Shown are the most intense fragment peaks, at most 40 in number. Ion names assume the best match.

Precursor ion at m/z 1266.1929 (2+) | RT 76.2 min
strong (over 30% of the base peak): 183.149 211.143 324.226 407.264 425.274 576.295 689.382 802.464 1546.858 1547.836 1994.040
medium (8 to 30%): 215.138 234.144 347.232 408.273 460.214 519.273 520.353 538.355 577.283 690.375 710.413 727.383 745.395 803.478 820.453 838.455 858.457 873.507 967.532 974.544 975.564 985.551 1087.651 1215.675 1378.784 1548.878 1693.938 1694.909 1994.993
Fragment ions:
| m/z | ion |
|---|---|
| 234.144 | y2 |
| 347.232 | y3 |
| 519.273 | y5 |
| 576.295 | y6 |
| 689.382 | y7 |
| 802.464 | y8 |
| 873.507 | y9 |
| 974.544 | y10 |
| 1087.651 | y11 |
| 1215.675 | y12 |
| 1378.784 | y13 |
| 1546.858 | y15 |
| 1693.938 | y16 |
| 1994.040 | y19 |
| 211.143 | b2 |
| 324.226 | b3 |
| 425.274 | b4 |
| 538.355 | b5 |
| 710.413 | b7 |
| 838.455 | b8 |
| 985.551 | b9 |
| 407.264 | b4-H2O |
| 520.353 | b5-H2O |
| 820.453 | b8-H2O |
| 967.532 | b9-H2O |
| 183.149 | a2 |
| 215.138 | int LT |
| 460.214 | int PAYQ |
Possible identities:
- PLLTIGDQFPAYQLTALIGGDLSK: 99%
Calculated mass: 2530.3683 Da
Mass error: +1.2 ppm
Intensity explained: 80%
Bond coverage: 18 of 23
Precursor neutral mass: 2530.371 Da
Residues the ladder does not order: P1-L2, G6-D7, P10-A11, G20-D21, S23-K24

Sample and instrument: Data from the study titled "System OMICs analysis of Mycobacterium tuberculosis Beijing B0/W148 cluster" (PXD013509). The origin of the sample is Mycobacterium tuberculosis. The peptides come from proteins digested with trypsin. MS used: Q Exactive.